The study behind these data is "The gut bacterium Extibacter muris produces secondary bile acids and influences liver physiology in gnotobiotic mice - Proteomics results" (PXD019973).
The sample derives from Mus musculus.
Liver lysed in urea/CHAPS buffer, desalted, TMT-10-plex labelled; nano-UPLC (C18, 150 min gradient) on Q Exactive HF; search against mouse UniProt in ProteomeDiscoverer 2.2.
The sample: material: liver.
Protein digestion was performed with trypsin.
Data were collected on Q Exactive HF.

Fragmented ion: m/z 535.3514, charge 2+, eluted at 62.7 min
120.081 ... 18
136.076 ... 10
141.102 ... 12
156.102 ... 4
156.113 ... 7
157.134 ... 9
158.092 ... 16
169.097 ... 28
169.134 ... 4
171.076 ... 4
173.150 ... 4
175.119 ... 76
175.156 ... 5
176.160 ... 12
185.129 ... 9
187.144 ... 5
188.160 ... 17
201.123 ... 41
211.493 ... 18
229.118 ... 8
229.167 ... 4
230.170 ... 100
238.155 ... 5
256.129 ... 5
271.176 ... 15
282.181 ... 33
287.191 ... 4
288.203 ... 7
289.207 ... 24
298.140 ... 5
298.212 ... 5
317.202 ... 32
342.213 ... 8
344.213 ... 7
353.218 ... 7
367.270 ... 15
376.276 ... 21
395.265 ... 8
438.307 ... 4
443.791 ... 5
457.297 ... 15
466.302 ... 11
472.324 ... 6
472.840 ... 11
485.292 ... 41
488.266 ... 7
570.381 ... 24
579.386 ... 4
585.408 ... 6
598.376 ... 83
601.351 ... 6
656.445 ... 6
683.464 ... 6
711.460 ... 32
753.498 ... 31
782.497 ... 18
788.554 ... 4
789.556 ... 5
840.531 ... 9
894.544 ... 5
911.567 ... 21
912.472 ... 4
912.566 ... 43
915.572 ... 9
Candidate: [+229.1629]-SPALIALR (prob. 99%)
Chemical formula: C46[13C]4H89N12[15N]O12 | Monoisotopic mass: 1068.6858 Da | Error: +2.3 ppm | Matched intensity: 65% | Bonds covered: 7 of 7 | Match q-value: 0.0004 | Order taken from the database: none
Identified fragments: y1 = 175.119, y2 = 288.203, y4 = 472.324, y5 = 585.408, y6 = 656.445, y7 = 753.498, b1 = 317.202, b3 = 485.292, b4 = 598.376, b5 = 711.460, b6 = 782.497, y1-17 = 158.092, y2-17 = 271.176, y3-17 = 342.213, a1 = 289.207, a3 = 457.297, a4 = 570.381, a5 = 683.464, PA-28 internal = 141.102, AL-28 internal = 157.134, PA internal = 169.097, AL internal = 185.129, PAL internal = 282.181, ALI internal = 298.212, PALI internal = 395.265, PALIA internal = 466.302, PALIAL internal = 579.386, intact tag = 230.170